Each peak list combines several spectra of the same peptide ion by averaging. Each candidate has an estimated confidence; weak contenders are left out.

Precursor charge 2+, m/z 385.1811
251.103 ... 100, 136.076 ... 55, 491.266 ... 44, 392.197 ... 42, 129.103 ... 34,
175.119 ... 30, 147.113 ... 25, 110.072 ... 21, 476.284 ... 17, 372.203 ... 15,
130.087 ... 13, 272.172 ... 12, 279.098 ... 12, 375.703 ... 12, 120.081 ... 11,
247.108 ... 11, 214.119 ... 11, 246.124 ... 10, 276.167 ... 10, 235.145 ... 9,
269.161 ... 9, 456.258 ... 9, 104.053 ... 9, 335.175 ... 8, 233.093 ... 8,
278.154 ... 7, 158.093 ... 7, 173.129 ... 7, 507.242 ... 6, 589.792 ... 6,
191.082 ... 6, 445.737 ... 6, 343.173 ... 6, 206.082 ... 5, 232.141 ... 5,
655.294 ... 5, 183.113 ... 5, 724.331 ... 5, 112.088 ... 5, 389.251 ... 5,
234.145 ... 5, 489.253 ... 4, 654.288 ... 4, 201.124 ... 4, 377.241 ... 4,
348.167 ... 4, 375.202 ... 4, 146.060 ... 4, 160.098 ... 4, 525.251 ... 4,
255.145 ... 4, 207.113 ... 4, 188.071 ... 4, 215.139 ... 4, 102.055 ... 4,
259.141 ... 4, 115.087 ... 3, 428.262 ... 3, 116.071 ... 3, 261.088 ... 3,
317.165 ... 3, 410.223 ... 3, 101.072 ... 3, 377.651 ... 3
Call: DYVGGMK (prob. 0.99)
Modified residues: none; Formula: C33H52N8O11S; Species: Escherichia coli; Order taken from the database: D1-Y2
What each peak is:
251.103 ... 100 (a2), 136.076 ... 55 (imm(Y)), 491.266 ... 44 (y5), 392.197 ... 42 (y4), 129.103 ... 34 (y1-H2O),
175.119 ... 30 (unassigned), 147.113 ... 25 (y1), 110.072 ... 21 (unassigned), 476.284 ... 17 (unassigned), 372.203 ... 15 (unassigned),
130.087 ... 13 (y1-NH3), 272.172 ... 12 (unassigned), 279.098 ... 12 (b2), 375.703 ... 12 (unassigned), 120.081 ... 11 (unassigned),
247.108 ... 11 (unassigned), 214.119 ... 11 (int VGG), 246.124 ... 10 (unassigned), 276.167 ... 10 (unassigned), 235.145 ... 9 (unassigned),
269.161 ... 9 (unassigned), 456.258 ... 9 (unassigned), 104.053 ... 9 (imm(M)), 335.175 ... 8 (y3), 233.093 ... 8 (unassigned),
278.154 ... 7 (y2), 158.093 ... 7 (unassigned), 173.129 ... 7 (unassigned), 507.242 ... 6 (unassigned), 589.792 ... 6 (unassigned),
191.082 ... 6 (unassigned), 445.737 ... 6 (unassigned), 343.173 ... 6 (unassigned), 206.082 ... 5 (unassigned), 232.141 ... 5 (unassigned),
655.294 ... 5 (unassigned), 183.113 ... 5 (unassigned), 724.331 ... 5 (unassigned), 112.088 ... 5 (unassigned), 389.251 ... 5 (unassigned),
234.145 ... 5 (unassigned), 489.253 ... 4 (unassigned), 654.288 ... 4 (unassigned), 201.124 ... 4 (unassigned), 377.241 ... 4 (unassigned),
348.167 ... 4 (unassigned), 375.202 ... 4 (unassigned), 146.060 ... 4 (unassigned), 160.098 ... 4 (unassigned), 525.251 ... 4 (unassigned),
255.145 ... 4 (unassigned), 207.113 ... 4 (unassigned), 188.071 ... 4 (unassigned), 215.139 ... 4 (unassigned), 102.055 ... 4 (unassigned),
259.141 ... 4 (unassigned), 115.087 ... 3 (unassigned), 428.262 ... 3 (unassigned), 116.071 ... 3 (unassigned), 261.088 ... 3 (b2-H2O),
317.165 ... 3 (y3-H2O), 410.223 ... 3 (unassigned), 101.072 ... 3 (unassigned), 377.651 ... 3 (unassigned)

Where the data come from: Sampled organism(s): Escherichia coli. Fragmented by HCD.